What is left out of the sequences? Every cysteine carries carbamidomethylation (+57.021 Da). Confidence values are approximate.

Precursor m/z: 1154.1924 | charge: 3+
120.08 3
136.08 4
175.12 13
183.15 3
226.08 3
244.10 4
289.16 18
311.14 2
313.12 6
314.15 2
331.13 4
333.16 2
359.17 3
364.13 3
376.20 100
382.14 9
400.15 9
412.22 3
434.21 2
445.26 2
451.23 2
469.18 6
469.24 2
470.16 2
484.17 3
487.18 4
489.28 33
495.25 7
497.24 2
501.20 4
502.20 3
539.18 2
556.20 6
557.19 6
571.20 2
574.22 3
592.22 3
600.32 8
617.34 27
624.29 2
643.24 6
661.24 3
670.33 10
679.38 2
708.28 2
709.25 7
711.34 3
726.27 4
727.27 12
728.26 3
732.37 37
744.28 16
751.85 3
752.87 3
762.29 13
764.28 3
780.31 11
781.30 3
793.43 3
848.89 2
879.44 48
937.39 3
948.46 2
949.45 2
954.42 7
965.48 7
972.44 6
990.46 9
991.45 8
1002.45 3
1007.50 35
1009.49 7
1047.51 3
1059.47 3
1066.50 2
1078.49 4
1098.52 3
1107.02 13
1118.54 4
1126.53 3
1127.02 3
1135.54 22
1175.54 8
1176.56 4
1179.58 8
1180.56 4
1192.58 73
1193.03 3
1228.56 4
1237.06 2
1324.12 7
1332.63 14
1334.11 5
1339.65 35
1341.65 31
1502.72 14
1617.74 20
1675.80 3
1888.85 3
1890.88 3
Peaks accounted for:
175.12: y1 +R
289.16: y2 +N
376.20: y3 +S
489.28: y4 +I
617.34: y5 +Q
732.37: y6 +D
879.44: y7 +F
1007.50: y8 +Q
1135.54: y9 +Q
1192.58: y10 +G
1339.65: y11 +F
670.33: y11²⁺
1502.72: y12 +Y
751.85: y12²⁺
1617.74: y13 +D
1888.85: y16 +GDV
1107.02: y19²⁺ +PLN
244.10: b2 +EN
331.13: b3 +S
592.22: b6 +SSS
780.31: b8 +ST
359.17: y3-NH3
600.32: y5-NH3
990.46: y8-NH3
495.25: y8-H2O²⁺
1118.54: y9-NH3
1175.54: y10-NH3
1098.52: y19-NH3²⁺
1126.53: y20-H2O²⁺
1127.02: y20-NH3²⁺
1332.63: y24-NH3²⁺
226.08: b2-H2O
313.12: b3-H2O
400.15: b4-H2O
487.18: b5-H2O
574.22: b6-H2O
661.24: b7-H2O
762.29: b8-H2O
972.44: b10-H2O
1059.47: b11-H2O
311.14: internal YF
314.15: internal GQQ
333.16: internal FGQ
412.22: internal PLSN
469.24: internal PLSNG
497.24: internal PLNGD
120.08: Imm-F
136.08: Imm-Y
Sequence: ENSSSSSTPLSNGPLNGDVDYFGQQFDQISNR [very strong]
Elemental formula: C145H218N42O57; Monoisotopic mass: 3459.5451 Da; Backbone bonds with an ion: 19 of 31

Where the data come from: The sample was sourced from Homo sapiens. Protease: trypsin. The fragmentation method was HCD.